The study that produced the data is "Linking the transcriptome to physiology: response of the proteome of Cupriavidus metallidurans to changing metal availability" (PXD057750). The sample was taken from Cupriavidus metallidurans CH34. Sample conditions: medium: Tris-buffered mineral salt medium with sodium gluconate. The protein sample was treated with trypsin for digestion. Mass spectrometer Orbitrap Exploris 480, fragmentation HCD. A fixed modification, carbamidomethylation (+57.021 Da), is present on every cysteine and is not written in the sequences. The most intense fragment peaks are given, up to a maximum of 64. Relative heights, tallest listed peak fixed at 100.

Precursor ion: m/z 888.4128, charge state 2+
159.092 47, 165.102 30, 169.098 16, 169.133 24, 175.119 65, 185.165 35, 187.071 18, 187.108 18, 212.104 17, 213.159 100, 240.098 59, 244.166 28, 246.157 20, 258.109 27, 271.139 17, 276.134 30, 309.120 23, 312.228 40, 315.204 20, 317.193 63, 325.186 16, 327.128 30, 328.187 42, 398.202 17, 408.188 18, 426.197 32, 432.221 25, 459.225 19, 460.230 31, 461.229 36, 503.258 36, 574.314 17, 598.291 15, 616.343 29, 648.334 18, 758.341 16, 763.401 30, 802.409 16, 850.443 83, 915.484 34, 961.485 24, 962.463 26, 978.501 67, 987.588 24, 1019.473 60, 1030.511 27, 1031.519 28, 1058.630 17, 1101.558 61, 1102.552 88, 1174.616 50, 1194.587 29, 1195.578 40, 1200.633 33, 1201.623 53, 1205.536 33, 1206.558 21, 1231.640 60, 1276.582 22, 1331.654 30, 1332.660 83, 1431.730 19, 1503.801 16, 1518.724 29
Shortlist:
#1 EQDGDGPVQSFLADAAR (99%)
Modified residues: none | Chemical formula: C74H114N22O29 | Calculated mass: 1774.8122 Da | Error: -0.7 ppm | Backbone bonds with an ion: 12 of 16 | Species: Cupriavidus metallidurans | Precursor neutral mass: 1774.811 Da
Annotation: 175.119 -> y1 +R, 246.157 -> y2 +A, 317.193 -> y3 +A, 432.221 -> y4 +D, 503.258 -> y5 +A, 616.343 -> y6 +L, 763.401 -> y7 +F, 850.443 -> y8 +S, 978.501 -> y9 +Q, 1174.616 -> y11 +PV, 1231.640 -> y12 +G, 1518.724 -> y15 +DGD, 258.109 -> b2 +EQ, 961.485 -> y9-NH3, 240.098 -> b2-H2O, 325.186 -> int PVQ, 327.128 -> int GDGP
Apparently also in the isolation window: EGASVMVADLNLEAAER (2+), giving 187.071 -> b2, 802.409 -> y7, 915.484 -> y8, 1030.511 -> y9, 1101.558 -> y10